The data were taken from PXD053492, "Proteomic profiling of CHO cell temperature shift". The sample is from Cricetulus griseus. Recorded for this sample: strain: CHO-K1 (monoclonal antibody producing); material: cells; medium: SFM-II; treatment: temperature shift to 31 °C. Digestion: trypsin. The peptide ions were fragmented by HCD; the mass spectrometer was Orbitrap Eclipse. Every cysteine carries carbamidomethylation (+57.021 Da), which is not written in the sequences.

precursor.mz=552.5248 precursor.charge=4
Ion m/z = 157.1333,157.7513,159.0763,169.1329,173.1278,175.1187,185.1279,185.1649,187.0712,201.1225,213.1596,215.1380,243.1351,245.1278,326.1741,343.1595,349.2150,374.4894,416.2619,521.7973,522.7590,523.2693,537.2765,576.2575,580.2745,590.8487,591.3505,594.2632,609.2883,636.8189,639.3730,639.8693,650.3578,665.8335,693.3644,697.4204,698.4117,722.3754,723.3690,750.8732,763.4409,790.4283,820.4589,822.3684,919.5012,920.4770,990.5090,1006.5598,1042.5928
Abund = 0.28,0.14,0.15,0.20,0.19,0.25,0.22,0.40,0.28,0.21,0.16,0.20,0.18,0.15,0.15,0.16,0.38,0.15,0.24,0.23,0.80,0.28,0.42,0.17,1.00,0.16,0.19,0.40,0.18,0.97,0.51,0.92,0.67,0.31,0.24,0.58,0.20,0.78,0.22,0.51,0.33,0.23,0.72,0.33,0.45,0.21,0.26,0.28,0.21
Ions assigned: [(175.1187, "y1+"), (522.7590, "y8++"), (576.2575, "b5-H2O+"), (580.2745, "y9++"), (594.2632, "b5+"), (636.8189, "y10++"), (693.3644, "y11++"), (750.8732, "y12++"), (822.3684, "b7+")]
Peptide: EHQQALDILDMEEPINRR 0.90
Modified residues: none
Monoisotopic mass: 2206.0801 Da
Matched intensity: 28%
Cleavages seen: 7 of 17
Precursor neutral mass: 2206.070 Da